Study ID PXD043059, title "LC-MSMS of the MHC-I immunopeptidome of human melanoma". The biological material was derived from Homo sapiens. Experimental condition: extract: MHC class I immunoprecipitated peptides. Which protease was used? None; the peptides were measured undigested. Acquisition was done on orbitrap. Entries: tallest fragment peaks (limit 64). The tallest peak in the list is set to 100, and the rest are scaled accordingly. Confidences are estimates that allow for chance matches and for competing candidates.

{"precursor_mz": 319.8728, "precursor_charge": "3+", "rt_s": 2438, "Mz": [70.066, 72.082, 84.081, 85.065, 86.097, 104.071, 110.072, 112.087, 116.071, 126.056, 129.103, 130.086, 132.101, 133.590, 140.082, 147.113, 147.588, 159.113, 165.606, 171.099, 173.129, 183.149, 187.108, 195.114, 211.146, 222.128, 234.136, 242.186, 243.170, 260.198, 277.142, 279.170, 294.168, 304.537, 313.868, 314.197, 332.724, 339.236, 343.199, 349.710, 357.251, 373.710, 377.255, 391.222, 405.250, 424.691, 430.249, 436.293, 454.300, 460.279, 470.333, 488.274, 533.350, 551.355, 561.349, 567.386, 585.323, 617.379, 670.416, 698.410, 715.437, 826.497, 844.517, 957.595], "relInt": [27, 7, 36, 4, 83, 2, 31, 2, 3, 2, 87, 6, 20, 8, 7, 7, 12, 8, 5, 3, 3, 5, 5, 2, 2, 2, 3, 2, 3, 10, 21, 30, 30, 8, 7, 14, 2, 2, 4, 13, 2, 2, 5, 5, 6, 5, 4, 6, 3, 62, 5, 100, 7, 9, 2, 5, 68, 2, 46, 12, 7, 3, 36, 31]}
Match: HRPPPIKL - 0.99
Chemical formula: C45H76N14O9 | Bond coverage: 6 of 7 | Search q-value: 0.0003 | Protein: Transcription factor SPT20 homolog (SUPT20H, Q8NEM7) | Position in protein: 461-468 | Neutral mass: 956.597 Da
Peak identities: 70.07 imm P; 84.08 imm K-NH3; 86.10 imm L/I; 110.07 imm H; 112.09 imm R-NH3; 132.10 y1; 147.59 b2(2+); 183.15 PI-CO internal; 187.11 b3-H2O(2+); 195.11 PP internal; 211.15 PI internal; 242.19 y2-H2O; 243.17 y2-NH3; 260.20 y2; 277.14 b2-NH3; 294.17 b2; 313.87 p-H2O(3+); 314.20 p-NH3(3+); 332.72 y6(2+); 349.71 b6(2+); 391.22 b3; 405.25 PPPI internal; 436.29 PPIK internal; 460.28 a4; 470.33 y4; 488.27 b4; 567.39 y5; 585.32 b5; 670.42 a6; 698.41 b6; 826.50 b7; 957.60 p